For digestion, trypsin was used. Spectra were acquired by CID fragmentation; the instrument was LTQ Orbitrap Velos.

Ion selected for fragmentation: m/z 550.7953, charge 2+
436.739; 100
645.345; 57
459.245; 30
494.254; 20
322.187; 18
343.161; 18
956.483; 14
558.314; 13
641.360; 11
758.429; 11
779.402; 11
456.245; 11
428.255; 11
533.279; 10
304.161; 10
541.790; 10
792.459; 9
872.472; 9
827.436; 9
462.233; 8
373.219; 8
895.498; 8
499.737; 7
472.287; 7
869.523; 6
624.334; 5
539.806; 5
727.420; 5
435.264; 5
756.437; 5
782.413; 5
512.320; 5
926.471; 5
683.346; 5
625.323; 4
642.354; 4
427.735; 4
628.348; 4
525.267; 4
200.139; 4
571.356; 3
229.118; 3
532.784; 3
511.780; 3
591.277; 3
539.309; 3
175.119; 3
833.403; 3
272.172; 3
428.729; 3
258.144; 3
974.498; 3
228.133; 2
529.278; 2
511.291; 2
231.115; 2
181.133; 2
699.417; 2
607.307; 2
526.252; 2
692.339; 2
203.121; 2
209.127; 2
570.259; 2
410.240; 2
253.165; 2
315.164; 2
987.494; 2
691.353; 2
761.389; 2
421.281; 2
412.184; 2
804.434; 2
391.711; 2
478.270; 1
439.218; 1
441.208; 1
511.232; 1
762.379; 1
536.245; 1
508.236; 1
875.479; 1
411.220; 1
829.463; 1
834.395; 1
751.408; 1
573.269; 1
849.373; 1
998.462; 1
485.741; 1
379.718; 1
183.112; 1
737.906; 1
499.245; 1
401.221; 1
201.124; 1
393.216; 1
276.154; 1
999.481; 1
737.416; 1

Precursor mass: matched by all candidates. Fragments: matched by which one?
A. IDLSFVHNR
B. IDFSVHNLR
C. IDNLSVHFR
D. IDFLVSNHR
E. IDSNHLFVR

The answer is C.

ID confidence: 0.99
Fragment ions:
- 175.119: y1+ +R
- 322.187: y2+ +F
- 459.245: y3+ +H
- 558.314: y4+ +V
- 645.345: y5+ +S
- 758.429: y6+ +L
- 379.718: y6++
- 872.472: y7+ +N
- 436.739: y7++
- 987.494: y8+ +D
- 494.254: y8++
- 229.118: b2+ +ID
- 343.161: b3+ +N
- 456.245: b4+ +L
- 779.402: b7+ +SVH
- 926.471: b8+ +F
- 427.735: y7-H2O++
- 485.741: y8-NH3++
- 439.218: b4-NH3+
- 525.267: b5-H2O+
- 526.252: b5-NH3+
- 624.334: b6-H2O+
- 625.323: b6-NH3+
- 761.389: b7-H2O+
- 762.379: b7-NH3+
- 201.124: a2+
- 315.164: a3+
- 751.408: a7+
- 541.790: precursor-H2O++
- 200.139: internal NL-CO
- 228.133: internal NL